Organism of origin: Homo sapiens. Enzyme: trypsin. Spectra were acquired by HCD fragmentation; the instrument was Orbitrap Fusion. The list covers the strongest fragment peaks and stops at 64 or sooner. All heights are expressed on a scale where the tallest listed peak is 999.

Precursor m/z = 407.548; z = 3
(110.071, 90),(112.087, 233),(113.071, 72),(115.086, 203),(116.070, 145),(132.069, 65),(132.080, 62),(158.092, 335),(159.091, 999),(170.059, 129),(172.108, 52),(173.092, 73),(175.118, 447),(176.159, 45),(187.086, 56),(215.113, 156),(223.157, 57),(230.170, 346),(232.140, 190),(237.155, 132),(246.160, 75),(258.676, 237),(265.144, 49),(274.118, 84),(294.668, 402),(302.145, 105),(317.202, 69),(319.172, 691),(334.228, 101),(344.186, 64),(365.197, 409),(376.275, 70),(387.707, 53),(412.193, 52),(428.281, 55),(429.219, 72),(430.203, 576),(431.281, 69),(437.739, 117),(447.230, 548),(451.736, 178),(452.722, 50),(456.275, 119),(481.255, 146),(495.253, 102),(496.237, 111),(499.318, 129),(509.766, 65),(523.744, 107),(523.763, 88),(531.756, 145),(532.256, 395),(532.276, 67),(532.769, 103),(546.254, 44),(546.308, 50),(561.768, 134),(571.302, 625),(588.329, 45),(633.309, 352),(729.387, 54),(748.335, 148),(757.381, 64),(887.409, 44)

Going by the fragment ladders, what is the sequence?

Precursor m/z = 407.548, charge = 3+, neutral mass = 1219.622 Da.

From the C-terminus, the y series, with water plus one proton (19.018) as its origin:
y1 175.118: +156.100 = R
y2 232.140: +57.022 = G
y3 319.172: +87.032 = S
y4 447.230: +128.058 = Q
y5 633.309: +186.079 = W
y6 748.335: +115.026 = D
Going from the last y ion to the whole peptide (MH+): 472.29 = a gap, perhaps R + S, after taking off the terminal +229.16

Here is the b series, read from the N-terminus and starting from a proton (1.007):
b1 317.202: +316.195 = S with the terminal +229.16
b3 588.329: +271.127 = a gap, perhaps D + R

The complement of y 748.335 lies 156.10 from b 317.202: R

We match the spectrum to (tmt)-SRDWQSGR, calculated mass 1219.626 Da.

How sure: secure, 99%
Identified fragments:
- 112.087: imm. R-17
- 158.092: y1-17
- 159.091: imm. W
- 175.118: y1
- 215.113: y2-17
- 230.170: intact tag
- 232.140: y2
- 237.155: b2^2
- 294.668: b3^2
- 302.145: y3-17
- 317.202: b1
- 319.172: y3
- 387.707: b4^2
- 429.219: y4-18
- 430.203: y4-17
- 447.230: y4
- 451.736: b5^2
- 452.722: y7^2
- 456.275: b2-17
- 495.253: b6^2
- 523.763: b7^2
- 571.302: b3-17
- 588.329: b3
- 633.309: y5
- 748.335: y6
- 757.381: b4-17
- 887.409: y7-17